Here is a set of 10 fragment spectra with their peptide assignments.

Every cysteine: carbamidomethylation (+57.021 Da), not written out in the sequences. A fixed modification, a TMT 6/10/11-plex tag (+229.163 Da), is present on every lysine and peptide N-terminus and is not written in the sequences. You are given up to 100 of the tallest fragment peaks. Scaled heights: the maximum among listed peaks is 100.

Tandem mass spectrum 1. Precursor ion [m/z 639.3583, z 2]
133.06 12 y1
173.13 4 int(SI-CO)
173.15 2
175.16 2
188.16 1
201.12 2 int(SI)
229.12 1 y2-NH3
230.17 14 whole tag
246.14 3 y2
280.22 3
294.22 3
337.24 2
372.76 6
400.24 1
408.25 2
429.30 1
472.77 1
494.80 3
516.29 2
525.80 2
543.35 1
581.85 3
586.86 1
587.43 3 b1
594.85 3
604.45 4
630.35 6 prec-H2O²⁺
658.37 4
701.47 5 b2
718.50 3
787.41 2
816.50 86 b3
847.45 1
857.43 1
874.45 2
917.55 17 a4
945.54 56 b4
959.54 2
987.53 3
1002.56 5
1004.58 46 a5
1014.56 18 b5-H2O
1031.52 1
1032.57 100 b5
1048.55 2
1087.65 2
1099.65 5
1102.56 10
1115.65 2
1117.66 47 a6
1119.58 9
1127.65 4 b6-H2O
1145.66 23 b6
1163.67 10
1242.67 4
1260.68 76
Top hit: KNDESIN (almost certain)
Elemental formula: C48[13C]8H94N12[15N]2O19; Theoretical neutral mass: 1276.7029 Da; Precursor error: -0.6 ppm; Share of listed intensity explained: 71%; Bonds covered: 6 of 6

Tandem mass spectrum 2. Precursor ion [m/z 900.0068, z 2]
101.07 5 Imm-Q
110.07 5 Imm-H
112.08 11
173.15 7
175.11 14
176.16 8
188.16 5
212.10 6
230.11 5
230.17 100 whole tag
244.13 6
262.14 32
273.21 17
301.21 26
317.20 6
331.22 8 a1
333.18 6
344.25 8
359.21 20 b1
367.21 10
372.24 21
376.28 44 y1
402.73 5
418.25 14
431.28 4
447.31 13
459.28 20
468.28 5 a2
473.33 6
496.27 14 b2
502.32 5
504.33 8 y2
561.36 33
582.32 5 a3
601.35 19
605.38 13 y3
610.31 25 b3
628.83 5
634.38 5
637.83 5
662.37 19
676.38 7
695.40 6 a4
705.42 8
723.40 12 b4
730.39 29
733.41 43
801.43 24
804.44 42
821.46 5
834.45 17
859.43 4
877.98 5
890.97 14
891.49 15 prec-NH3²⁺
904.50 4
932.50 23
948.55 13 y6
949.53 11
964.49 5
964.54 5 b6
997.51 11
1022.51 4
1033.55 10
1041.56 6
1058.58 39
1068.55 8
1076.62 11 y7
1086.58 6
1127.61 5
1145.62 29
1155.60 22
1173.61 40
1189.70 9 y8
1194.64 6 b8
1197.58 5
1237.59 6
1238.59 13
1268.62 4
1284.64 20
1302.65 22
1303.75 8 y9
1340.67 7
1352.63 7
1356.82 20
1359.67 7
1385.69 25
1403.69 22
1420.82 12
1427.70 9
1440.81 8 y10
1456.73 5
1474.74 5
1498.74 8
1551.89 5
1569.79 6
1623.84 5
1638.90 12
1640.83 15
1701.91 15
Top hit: EHNIQLTETQK (almost certain)
Elemental formula: C72[13C]8H133N19[15N]2O25; Theoretical neutral mass: 1797.9991 Da; Precursor error: -0.0 ppm; Share of listed intensity explained: 25%; Bonds covered: 9 of 10

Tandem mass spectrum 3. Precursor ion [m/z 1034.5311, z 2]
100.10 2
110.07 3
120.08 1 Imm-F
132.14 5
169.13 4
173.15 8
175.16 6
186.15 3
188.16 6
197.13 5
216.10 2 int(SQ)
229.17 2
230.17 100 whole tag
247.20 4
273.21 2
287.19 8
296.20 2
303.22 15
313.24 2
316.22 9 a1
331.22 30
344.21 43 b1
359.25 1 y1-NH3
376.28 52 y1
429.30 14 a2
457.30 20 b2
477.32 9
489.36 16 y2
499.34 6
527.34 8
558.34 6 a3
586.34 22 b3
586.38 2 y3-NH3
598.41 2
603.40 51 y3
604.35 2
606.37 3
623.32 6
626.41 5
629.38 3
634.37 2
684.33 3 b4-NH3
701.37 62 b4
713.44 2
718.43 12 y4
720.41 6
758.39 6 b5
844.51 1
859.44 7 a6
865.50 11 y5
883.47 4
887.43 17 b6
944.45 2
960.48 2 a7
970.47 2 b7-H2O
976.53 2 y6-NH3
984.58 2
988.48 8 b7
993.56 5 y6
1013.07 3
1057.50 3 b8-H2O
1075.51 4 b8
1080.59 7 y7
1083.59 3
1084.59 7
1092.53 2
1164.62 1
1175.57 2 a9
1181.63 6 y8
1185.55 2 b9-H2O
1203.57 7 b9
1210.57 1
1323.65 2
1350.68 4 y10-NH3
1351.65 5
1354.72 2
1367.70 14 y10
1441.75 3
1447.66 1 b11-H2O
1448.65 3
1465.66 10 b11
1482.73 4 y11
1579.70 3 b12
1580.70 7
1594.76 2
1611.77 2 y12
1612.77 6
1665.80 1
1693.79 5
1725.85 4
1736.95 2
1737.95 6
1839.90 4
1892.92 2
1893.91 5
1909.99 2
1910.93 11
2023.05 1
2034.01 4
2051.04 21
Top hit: NLEDGETSQFDNLK (almost certain)
Elemental formula: C83[13C]8H144N20[15N]2O32; Theoretical neutral mass: 2067.0526 Da; Precursor error: -2.4 ppm; Share of listed intensity explained: 66%; Bonds covered: 13 of 13

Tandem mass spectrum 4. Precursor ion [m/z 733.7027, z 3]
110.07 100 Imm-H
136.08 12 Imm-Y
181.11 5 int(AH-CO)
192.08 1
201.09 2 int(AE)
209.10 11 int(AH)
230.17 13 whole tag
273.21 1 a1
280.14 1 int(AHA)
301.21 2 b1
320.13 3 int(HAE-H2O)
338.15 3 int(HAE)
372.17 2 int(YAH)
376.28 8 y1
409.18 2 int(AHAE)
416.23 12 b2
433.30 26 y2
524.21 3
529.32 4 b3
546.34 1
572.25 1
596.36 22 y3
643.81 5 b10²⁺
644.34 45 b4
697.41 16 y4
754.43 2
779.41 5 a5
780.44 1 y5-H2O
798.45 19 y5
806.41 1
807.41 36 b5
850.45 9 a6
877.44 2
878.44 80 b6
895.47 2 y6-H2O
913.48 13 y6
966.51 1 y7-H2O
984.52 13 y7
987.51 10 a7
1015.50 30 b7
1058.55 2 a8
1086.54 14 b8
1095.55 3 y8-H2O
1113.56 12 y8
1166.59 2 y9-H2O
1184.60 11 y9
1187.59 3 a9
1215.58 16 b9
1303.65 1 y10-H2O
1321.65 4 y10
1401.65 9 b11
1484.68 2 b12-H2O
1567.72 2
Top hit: ADIDYAHAEADTTYGK (almost certain)
Elemental formula: C91[13C]8H149N21[15N]2O33; Theoretical neutral mass: 2198.0897 Da; Precursor error: -1.6 ppm; Share of listed intensity explained: 98%; Bonds covered: 15 of 15

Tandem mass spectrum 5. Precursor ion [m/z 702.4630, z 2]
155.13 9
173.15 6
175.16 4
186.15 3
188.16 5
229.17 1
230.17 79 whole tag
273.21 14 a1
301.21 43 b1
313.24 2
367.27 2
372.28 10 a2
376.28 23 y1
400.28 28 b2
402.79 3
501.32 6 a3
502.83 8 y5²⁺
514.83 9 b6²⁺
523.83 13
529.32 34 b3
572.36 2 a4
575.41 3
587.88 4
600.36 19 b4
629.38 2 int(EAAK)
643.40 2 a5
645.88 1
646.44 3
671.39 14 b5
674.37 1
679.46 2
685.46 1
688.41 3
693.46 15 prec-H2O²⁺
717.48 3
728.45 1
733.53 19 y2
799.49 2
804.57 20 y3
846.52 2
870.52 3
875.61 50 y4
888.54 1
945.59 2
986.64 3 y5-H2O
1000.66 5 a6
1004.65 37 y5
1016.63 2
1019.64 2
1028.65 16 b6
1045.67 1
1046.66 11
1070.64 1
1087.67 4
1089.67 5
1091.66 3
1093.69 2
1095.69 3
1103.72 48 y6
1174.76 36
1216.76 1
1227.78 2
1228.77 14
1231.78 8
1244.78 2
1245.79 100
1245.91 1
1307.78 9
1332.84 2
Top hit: AVEAAKK (almost certain)
Elemental formula: C55[13C]12H117N12[15N]3O16; Theoretical neutral mass: 1402.9116 Da; Precursor error: -0.1 ppm; Share of listed intensity explained: 63%; Bonds covered: 6 of 6

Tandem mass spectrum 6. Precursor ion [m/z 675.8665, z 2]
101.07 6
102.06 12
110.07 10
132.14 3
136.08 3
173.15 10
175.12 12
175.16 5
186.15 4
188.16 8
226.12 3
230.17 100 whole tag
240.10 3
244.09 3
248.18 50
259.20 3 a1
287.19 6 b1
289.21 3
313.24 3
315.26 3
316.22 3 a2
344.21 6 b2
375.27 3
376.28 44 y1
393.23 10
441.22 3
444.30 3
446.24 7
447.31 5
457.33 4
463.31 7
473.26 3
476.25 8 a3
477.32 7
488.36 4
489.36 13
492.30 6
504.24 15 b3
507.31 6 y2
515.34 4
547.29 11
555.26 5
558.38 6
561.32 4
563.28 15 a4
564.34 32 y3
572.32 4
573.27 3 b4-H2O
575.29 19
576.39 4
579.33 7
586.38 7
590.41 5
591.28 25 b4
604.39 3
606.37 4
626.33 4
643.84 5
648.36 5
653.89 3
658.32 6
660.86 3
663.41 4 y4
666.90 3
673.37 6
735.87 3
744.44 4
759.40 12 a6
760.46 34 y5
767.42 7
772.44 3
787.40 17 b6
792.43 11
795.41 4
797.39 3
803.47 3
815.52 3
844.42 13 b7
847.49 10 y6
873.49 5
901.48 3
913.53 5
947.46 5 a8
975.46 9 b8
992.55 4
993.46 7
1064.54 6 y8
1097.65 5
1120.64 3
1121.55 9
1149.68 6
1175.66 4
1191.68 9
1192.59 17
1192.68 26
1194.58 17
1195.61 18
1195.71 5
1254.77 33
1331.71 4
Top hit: GGCSPVGMK (almost certain)
Elemental formula: C51[13C]8H101N13[15N]2O16S2; Theoretical neutral mass: 1349.7201 Da; Precursor error: -1.2 ppm; Share of listed intensity explained: 41%; Bonds covered: 8 of 8

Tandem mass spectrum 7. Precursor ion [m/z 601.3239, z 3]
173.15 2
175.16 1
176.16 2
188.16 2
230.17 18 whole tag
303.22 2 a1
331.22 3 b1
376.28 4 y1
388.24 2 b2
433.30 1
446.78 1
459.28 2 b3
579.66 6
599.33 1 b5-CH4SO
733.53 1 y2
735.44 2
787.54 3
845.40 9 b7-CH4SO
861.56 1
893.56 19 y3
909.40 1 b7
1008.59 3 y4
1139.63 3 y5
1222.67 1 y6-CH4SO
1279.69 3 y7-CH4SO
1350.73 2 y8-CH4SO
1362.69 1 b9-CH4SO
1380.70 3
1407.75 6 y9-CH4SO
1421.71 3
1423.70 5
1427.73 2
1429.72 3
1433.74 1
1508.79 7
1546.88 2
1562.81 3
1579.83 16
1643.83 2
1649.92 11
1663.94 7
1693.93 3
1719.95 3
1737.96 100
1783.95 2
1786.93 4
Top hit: TGAGM(ox)MDCKK (highly likely)
Elemental formula: C66[13C]12H135N16[15N]3O22S3; Theoretical neutral mass: 1800.9505 Da; Precursor error: -0.3 ppm; Share of listed intensity explained: 30%; Bonds covered: 8 of 9

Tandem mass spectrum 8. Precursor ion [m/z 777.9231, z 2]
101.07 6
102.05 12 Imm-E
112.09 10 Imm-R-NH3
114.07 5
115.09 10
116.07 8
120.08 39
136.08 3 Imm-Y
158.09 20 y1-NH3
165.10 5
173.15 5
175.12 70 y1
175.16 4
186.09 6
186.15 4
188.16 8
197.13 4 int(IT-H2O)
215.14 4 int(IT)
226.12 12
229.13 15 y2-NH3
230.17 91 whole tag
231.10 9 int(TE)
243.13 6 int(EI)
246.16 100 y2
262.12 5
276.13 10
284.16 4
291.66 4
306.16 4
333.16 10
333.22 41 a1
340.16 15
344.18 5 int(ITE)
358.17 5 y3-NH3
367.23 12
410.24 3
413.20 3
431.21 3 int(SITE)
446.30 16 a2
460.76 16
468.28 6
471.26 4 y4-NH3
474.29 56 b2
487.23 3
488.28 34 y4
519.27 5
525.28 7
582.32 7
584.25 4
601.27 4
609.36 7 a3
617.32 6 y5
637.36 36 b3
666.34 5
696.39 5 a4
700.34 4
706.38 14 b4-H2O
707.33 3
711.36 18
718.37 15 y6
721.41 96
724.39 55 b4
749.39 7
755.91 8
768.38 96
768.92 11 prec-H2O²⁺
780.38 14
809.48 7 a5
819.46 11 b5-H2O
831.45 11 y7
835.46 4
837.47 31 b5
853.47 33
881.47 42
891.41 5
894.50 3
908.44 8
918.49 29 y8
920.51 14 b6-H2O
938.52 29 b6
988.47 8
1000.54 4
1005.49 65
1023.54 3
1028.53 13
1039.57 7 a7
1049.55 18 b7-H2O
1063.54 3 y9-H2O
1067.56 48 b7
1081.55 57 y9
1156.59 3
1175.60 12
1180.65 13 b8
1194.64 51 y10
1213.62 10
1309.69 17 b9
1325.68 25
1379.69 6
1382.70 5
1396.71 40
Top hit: MIYSITEIEAR (almost certain)
Elemental formula: C66[13C]4H116N15[15N]O21S; Theoretical neutral mass: 1553.8326 Da; Precursor error: -0.6 ppm; Share of listed intensity explained: 56%; Bonds covered: 10 of 10

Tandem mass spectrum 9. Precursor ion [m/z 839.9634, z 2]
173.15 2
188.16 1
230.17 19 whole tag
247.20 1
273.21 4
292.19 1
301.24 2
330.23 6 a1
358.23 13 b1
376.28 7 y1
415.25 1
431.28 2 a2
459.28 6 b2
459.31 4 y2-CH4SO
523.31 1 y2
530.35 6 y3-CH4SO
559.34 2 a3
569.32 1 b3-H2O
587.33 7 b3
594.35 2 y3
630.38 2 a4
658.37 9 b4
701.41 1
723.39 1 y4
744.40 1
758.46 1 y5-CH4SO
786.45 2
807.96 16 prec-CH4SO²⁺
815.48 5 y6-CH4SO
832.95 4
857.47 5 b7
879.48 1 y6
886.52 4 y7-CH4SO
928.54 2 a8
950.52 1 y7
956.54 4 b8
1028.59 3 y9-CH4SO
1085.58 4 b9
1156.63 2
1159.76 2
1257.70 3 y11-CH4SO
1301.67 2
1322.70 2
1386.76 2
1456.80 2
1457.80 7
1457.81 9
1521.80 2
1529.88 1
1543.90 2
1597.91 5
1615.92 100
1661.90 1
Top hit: QTQAAAGVEAM(ox)K (almost certain)
Elemental formula: C65[13C]8H125N17[15N]2O23S; Theoretical neutral mass: 1677.9126 Da; Precursor error: -0.2 ppm; Share of listed intensity explained: 47%; Bonds covered: 11 of 11

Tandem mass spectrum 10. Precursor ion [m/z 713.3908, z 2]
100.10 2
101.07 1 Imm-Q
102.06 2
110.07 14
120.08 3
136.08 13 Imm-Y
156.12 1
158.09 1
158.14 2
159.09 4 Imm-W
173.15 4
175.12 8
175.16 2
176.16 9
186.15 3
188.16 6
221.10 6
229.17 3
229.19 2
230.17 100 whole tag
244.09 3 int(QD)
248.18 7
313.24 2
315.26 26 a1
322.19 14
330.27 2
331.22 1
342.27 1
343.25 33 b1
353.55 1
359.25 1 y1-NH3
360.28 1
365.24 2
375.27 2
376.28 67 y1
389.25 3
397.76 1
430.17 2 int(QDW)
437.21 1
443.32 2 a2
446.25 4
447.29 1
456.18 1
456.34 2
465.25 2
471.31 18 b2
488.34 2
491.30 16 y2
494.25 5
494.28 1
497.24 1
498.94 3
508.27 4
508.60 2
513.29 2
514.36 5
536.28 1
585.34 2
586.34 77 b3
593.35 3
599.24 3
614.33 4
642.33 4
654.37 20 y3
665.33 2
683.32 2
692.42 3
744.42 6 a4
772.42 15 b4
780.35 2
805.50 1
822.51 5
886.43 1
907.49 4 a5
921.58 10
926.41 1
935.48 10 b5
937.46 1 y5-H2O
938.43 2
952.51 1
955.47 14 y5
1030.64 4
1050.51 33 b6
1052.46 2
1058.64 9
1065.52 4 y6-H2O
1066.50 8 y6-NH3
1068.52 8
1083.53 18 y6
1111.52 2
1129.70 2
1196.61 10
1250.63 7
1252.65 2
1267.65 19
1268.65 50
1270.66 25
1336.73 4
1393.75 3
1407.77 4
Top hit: IQDWYDK (almost certain)
Elemental formula: C61[13C]8H102N12[15N]2O18; Theoretical neutral mass: 1424.7706 Da; Precursor error: -2.5 ppm; Share of listed intensity explained: 59%; Bonds covered: 6 of 6

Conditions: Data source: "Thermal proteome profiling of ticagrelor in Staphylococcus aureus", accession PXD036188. The sample comes from Staphylococcus aureus. Proteolysis: trypsin. Measurements were performed with Q Exactive as the instrument.